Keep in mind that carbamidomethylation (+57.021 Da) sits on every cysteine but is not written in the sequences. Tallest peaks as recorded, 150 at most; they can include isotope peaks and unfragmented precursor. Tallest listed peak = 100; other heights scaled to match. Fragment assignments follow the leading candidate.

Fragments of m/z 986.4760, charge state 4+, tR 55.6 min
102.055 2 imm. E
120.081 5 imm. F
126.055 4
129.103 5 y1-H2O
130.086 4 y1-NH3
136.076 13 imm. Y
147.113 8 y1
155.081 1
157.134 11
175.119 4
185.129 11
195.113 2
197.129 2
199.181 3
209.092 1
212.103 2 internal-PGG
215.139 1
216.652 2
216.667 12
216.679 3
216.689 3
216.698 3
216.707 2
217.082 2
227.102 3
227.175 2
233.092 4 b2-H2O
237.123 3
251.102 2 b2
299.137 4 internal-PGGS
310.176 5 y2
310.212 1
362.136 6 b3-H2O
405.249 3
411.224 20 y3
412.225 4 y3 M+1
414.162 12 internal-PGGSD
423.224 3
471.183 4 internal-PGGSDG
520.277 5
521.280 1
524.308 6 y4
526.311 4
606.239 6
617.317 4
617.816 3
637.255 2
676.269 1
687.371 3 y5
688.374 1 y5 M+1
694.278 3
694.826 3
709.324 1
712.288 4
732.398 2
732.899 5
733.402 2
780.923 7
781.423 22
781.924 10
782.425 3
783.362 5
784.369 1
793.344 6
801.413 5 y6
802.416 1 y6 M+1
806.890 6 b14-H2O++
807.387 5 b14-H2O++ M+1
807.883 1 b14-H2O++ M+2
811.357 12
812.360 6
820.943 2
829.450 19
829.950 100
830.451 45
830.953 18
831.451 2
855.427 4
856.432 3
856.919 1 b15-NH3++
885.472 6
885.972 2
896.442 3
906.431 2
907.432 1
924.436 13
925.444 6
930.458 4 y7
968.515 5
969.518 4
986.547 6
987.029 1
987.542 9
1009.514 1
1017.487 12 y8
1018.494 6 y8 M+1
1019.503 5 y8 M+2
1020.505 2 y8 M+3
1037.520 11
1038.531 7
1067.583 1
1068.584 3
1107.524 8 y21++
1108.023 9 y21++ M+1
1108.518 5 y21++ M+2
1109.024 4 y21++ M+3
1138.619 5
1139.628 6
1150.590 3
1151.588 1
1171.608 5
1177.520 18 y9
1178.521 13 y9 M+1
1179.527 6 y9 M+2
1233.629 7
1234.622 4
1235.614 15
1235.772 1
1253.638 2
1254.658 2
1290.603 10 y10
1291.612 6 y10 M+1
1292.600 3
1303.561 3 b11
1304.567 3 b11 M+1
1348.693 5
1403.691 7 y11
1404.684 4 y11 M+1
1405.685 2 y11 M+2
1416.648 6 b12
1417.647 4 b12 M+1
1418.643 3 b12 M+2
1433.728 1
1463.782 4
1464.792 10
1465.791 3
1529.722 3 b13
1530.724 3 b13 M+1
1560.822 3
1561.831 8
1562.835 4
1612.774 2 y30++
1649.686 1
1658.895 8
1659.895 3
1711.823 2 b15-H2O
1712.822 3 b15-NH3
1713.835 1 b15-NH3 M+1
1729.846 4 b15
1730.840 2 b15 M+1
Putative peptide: YSEPLEEHGNFLITVPGGSDGPSGVLICSENYITYK (prob. 0.90)
Monoisotopic mass: 3941.8670 Da
Error: +2.0 ppm
Backbone bonds with an ion: 17 of 35
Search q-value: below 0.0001
Protein match: Splicing factor 3B subunit 3 (SF3B3, Q15393)
Protein's organism: Homo sapiens
Order not fixed by the main ion series: Y1-S2, E3-E6, E7-F11, T14-V15, P16-V25

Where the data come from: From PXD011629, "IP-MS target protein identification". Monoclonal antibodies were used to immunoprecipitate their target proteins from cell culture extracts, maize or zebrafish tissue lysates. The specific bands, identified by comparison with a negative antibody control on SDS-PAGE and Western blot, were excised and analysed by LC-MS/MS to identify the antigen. Recorded for this sample: material: SDS-PAGE gel band of immunoprecipitate; treatment: immunoprecipitation with monoclonal antibody; extract: antibody pull-down, in-gel digest. Protein digestion was performed with trypsin. The method of fragmentation was HCD.